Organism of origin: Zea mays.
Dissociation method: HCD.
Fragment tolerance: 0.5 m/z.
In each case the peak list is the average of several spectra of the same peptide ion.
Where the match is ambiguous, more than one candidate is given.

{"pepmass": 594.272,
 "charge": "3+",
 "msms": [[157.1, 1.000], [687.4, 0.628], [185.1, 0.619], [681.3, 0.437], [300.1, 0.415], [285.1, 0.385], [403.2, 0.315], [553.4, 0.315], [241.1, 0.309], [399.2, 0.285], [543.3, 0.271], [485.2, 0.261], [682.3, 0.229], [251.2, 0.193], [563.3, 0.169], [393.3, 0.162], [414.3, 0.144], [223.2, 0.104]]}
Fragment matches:
* 681.3 = y5
* 485.2 = b4-NH3
* 682.3 = y5 iso1
Possible peptides:
#1 NEEENSFIHEYELK [possible, 60%]
#2 anything else [possible, 40%]